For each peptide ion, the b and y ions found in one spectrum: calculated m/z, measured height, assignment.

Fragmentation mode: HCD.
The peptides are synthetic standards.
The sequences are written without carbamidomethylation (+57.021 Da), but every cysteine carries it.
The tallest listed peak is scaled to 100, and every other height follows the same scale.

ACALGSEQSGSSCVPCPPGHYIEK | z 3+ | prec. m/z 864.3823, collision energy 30
147.113 ; intensité 5 y1
232.075 ; intensité 44 b2
276.155 ; intensité 5 y2
303.112 ; intensité 73 b3
389.239 ; intensité 2 y3
416.196 ; intensité 12 b4
470.748 ; intensité 20 y8(2+)
473.218 ; intensité 3 b5
552.303 ; intensité 7 y4
560.250 ; intensité 5 b6
599.290 ; intensité 32 y10(2+)
648.824 ; intensité 2 y11(2+)
772.355 ; intensité 2 y13(2+)
817.351 ; intensité 7 b8
843.436 ; intensité 15 y7
887.898 ; intensité 10 y16(2+)
904.383 ; intensité 5 b9
940.489 ; intensité 86 y8
951.927 ; intensité 8 y17(2+)
1016.449 ; intensité 7 y18(2+)
1048.436 ; intensité 3 b11
1059.965 ; intensité 10 y19(2+)
1088.475 ; intensité 47 y20(2+)
1100.519 ; intensité 7 y9
1145.017 ; intensité 24 y21(2+)
1180.536 ; intensité 34 y22(2+)
1197.572 ; intensité 100 y10
1296.641 ; intensité 3 y11
1394.568 ; intensité 3 b14
1456.671 ; intensité 2 y12

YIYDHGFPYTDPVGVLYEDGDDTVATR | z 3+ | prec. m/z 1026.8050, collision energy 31
175.119 ; intensité 100 y1
276.167 ; intensité 29 y2
277.155 ; intensité 42 b2
347.204 ; intensité 44 y3
446.272 ; intensité 61 y4
547.320 ; intensité 40 y5
662.347 ; intensité 32 y6
686.796 ; intensité 15 b11(2+)
735.322 ; intensité 27 b12(2+)
777.374 ; intensité 22 y7
784.856 ; intensité 17 b13(2+)
813.367 ; intensité 42 b14(2+)
834.395 ; intensité 74 y8
862.901 ; intensité 21 b15(2+)
896.394 ; intensité 51 b7
949.422 ; intensité 95 y9
1078.465 ; intensité 90 y10
1241.528 ; intensité 97 y11
1257.557 ; intensité 42 b10
1354.612 ; intensité 84 y12
1372.584 ; intensité 63 b11
1510.702 ; intensité 38 y14

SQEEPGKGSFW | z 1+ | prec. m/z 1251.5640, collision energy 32
216.098 ; intensité 9 b2
345.140 ; intensité 8 b3
474.183 ; intensité 4 b4
624.314 ; intensité 13 y5
628.257 ; intensité 2 b6
681.336 ; intensité 7 y6
756.352 ; intensité 3 b7
778.388 ; intensité 100 y7
813.374 ; intensité 9 b8
900.406 ; intensité 7 b9
907.431 ; intensité 5 y8
1047.474 ; intensité 5 b10

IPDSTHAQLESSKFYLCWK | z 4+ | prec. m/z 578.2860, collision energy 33
147.113 ; intensité 100 y1
211.144 ; intensité 47 b2
333.192 ; intensité 40 y2
493.223 ; intensité 46 y3
522.770 ; intensité 12 y7(2+)
599.631 ; intensité 9 y14(3+)
606.307 ; intensité 48 y4
609.802 ; intensité 10 y9(2+)
662.324 ; intensité 31 y16(3+)
697.849 ; intensité 10 b13(2+)
700.667 ; intensité 63 y17(3+)
730.866 ; intensité 27 y11(2+)
733.018 ; intensité 90 y18(3+)
769.370 ; intensité 76 y5
830.414 ; intensité 31 y13(2+)
850.405 ; intensité 13 b8
916.439 ; intensité 95 y6

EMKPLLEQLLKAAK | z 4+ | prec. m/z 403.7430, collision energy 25
147.113 ; intensité 19 y1
209.145 ; intensité 2 y4(2+)
218.150 ; intensité 9 y2
265.687 ; intensité 4 y5(2+)
289.187 ; intensité 18 y3
322.229 ; intensité 9 y6(2+)
338.550 ; intensité 20 y9(3+)
386.258 ; intensité 19 y7(2+)
408.596 ; intensité 6 y11(3+)
417.282 ; intensité 22 y4
450.779 ; intensité 84 y8(2+)
485.257 ; intensité 2 b8(2+)
494.974 ; intensité 2 y13(3+)
507.321 ; intensité 100 y9(2+)
530.366 ; intensité 31 y5
563.863 ; intensité 11 y10(2+)
599.322 ; intensité 4 b5
612.390 ; intensité 19 y11(2+)
643.450 ; intensité 34 y6
771.509 ; intensité 15 y7
900.551 ; intensité 7 y8
1013.635 ; intensité 2 y9

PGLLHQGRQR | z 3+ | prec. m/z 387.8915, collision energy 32
155.081 ; intensité 18 b2
175.119 ; intensité 23 y1
258.654 ; intensité 1 y4(2+)
268.166 ; intensité 6 b3
303.178 ; intensité 3 y2
322.683 ; intensité 3 y5(2+)
391.212 ; intensité 22 y6(2+)
447.754 ; intensité 23 y7(2+)
494.278 ; intensité 1 b9(2+)
504.297 ; intensité 18 y8(2+)
516.300 ; intensité 4 y4
532.807 ; intensité 100 y9(2+)
644.359 ; intensité 3 y5
781.418 ; intensité 3 y6

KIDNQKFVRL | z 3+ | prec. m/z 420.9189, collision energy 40
132.102 ; intensité 2 y1
242.186 ; intensité 3 b2
267.674 ; intensité 1 y4(2+)
288.203 ; intensité 17 y2
331.721 ; intensité 3 y5(2+)
357.213 ; intensité 7 b3
387.271 ; intensité 36 y3
395.750 ; intensité 1 y6(2+)
452.772 ; intensité 4 y7(2+)
471.256 ; intensité 5 b4
487.277 ; intensité 1 b8(2+)
510.285 ; intensité 12 y8(2+)
534.340 ; intensité 100 y4
566.827 ; intensité 3 y9(2+)
599.315 ; intensité 1 b5
662.435 ; intensité 29 y5
790.493 ; intensité 6 y6
904.536 ; intensité 5 y7
1019.563 ; intensité 5 y8